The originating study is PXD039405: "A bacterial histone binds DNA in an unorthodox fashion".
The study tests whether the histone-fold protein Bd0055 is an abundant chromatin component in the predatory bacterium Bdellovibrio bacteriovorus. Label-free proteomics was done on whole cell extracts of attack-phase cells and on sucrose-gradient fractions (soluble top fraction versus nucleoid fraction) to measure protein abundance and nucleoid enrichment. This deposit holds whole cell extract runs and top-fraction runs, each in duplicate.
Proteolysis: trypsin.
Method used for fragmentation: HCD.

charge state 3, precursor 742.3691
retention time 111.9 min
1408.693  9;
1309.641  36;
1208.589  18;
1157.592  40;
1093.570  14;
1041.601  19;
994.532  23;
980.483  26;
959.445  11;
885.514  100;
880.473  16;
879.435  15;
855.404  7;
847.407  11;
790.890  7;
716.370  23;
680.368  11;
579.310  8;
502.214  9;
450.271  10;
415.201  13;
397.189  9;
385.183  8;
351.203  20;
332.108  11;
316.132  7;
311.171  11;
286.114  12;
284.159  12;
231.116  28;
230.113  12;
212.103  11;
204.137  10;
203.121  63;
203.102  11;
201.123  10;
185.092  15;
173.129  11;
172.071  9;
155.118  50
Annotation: 172.071 [NG internal], 173.129 [TV-CO internal], 185.092 [TT-H2O internal], 201.123 [TV internal], 203.102 [TT internal], 203.121 [a2], 204.137 [y2], 231.116 [b2], 286.114 [NGN internal], 351.203 [y3], 385.183 [VNGN internal], 415.201 [b4-H2O], 450.271 [y4], 579.310 [y5], 716.370 [y6], 847.407 [y15++], 879.435 [y7], 980.483 [y8], 1093.570 [y9], 1208.589 [y10], 1309.641 [y11], 1408.693 [y12]
Putative peptide: VMTTVNGNVTDITYHEVFGK
ID confidence: very high
Competing matches: none close
Calculated monoisotopic mass: 2224.0834 Da
Bond coverage: 13 of 19
Observed mass: 2224.085 Da
Order not shown by the fragments: V1-M2, T3-V5, N6-N8, G19-K20